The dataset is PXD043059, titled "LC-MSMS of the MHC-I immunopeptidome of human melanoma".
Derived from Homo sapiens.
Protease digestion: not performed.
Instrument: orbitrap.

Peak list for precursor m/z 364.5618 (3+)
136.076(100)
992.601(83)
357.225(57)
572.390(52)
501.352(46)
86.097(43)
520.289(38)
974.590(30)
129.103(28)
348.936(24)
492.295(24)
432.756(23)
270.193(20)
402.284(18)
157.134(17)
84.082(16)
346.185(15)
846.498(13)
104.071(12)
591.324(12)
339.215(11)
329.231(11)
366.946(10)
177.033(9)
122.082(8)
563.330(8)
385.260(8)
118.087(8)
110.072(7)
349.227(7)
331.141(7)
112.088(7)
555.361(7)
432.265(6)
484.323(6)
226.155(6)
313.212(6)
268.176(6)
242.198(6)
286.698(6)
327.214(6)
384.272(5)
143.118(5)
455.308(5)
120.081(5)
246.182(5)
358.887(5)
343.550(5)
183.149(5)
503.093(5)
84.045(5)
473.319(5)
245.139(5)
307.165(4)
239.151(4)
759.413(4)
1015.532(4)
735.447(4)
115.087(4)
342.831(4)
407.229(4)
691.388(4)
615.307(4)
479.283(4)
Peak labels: 118.087 -> y1, 246.182 -> y2, 402.284 -> y3, 501.352 -> y4, 572.390 -> y5, 286.698 -> y5++, 735.447 -> y6, 270.193 -> b2, 357.225 -> b3, 520.289 -> b4, 591.324 -> b5, 846.498 -> b7, 974.590 -> b8, 384.272 -> y3-H2O, 385.260 -> y3-NH3, 484.323 -> y4-NH3, 555.361 -> y5-NH3, 339.215 -> b3-H2O, 479.283 -> b8-NH3++, 242.198 -> a2, 329.231 -> a3, 492.295 -> a4, 563.330 -> a5, 358.887 -> parent-NH3+++, 327.214 -> int AVR, 455.308 -> int AVRK, 84.082 -> K-NH3 immonium, 86.097 -> L/I immonium, 112.088 -> R-NH3 immonium, 136.076 -> Y immonium
Possible peptides: {"RLSYAVRKV": 0.99}
Modifications: none | Chemical formula: C49H86N16O12 | Calculated mass: 1090.6611 Da | Error: +2.2 ppm | Share of listed intensity explained: 62% | Cleavages seen: 7 of 8 | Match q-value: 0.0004 | Protein match: Coiled-coil alpha-helical rod protein 1 (CCHCR1, Q8TD31) | Position in protein: 463-471 | Protein's organism: Homo sapiens | Observed mass: 1090.664 Da | Order not shown by the fragments: R1-L2